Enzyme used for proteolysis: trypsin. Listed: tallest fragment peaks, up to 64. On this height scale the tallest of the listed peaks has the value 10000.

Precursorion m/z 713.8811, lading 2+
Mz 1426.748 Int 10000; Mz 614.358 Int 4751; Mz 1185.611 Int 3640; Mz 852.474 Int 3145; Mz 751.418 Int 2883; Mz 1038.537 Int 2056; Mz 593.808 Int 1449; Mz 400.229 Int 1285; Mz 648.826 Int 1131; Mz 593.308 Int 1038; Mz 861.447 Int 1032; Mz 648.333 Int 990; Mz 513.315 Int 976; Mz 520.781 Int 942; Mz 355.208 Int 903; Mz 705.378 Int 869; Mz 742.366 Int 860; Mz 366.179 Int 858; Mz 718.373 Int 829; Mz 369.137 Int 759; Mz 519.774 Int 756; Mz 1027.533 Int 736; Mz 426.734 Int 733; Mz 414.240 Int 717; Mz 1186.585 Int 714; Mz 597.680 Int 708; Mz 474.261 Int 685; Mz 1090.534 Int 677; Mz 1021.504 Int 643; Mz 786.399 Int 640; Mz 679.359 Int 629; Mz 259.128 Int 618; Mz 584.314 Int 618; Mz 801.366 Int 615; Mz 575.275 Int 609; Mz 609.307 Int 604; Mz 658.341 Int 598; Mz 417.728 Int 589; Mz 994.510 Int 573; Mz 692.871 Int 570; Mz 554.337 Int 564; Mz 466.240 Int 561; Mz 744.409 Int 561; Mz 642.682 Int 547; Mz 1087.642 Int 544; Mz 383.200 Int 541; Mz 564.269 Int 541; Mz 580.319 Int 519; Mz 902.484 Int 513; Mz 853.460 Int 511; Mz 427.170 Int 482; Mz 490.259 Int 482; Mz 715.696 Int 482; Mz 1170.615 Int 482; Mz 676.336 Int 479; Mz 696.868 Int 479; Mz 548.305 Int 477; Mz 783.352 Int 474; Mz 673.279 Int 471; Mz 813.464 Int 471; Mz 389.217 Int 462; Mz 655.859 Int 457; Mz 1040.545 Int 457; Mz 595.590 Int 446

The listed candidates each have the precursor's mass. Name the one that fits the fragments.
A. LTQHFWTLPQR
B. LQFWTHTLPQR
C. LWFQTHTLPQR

(B)
Match counts for b and y ions: 5 for A, 13 for B and 8 for C.

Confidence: 99%
Peak assignments:
  383.200 y3-NH3
  389.217 b3
  400.229 y3
  417.728 y7-H2O^2
  426.734 y7^2
  513.315 y4
  519.774 y8^2
  593.308 y9^2
  593.808 y9^2 M+1
  614.358 y5
  648.333 y10-H2O^2
  648.826 y10-NH3^2
  658.341 b5-H2O
  676.336 b5
  751.418 y6
  852.474 y7
  1021.504 y8-NH3
  1027.533 b8
  1038.537 y8
  1185.611 y9
  1426.748 prec